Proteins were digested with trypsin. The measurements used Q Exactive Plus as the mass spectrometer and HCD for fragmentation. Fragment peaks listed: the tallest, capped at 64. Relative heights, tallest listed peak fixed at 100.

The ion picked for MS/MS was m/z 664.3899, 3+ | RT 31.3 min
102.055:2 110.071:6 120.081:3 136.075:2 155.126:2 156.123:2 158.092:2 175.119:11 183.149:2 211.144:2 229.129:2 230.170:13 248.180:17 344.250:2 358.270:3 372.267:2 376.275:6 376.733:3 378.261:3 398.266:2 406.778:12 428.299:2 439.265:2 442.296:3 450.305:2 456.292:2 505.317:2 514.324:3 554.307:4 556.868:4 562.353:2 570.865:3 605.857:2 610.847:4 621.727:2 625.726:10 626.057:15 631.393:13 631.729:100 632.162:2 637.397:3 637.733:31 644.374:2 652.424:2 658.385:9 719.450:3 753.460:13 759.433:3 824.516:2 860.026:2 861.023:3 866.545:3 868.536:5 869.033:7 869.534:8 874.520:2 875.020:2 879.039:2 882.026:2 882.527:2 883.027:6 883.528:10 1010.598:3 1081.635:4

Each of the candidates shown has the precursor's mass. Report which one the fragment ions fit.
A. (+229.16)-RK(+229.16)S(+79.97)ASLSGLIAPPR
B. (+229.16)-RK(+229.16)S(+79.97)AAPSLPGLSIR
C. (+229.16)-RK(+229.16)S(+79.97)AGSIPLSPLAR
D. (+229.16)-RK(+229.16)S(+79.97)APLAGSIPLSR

Candidate C, (+229.16)-RK(+229.16)S(+79.97)AGSIPLSPLAR. Matched b and y ion counts: 4 for A, 4 for B, 7 for C and 4 for D.

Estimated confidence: 99%
Peak labels: 158.092: y1-NH3; 175.119: y1; 183.149: internal IP-CO; 211.144: internal IP; 229.129: y2-NH3; 230.170: cleaved tag; 372.267: b2^2+; 406.778: b3-H3PO4^2+; 439.265: y4-NH3; 442.296: b4-H3PO4^2+; 456.292: y4; 514.324: b6-H3PO4^2+; 554.307: b6-H2O^2+; 570.865: b7-H3PO4^2+; 610.847: b7-H2O^2+; 631.729: p-H3PO4^3+; 658.385: p-H2O^3+; 719.450: b10-H3PO4^2+; 753.460: y7; 759.433: b10-H2O^2+; 824.516: b12-H3PO4^2+; 866.545: y8; 882.527: a3; 1010.598: y10; 1081.635: y11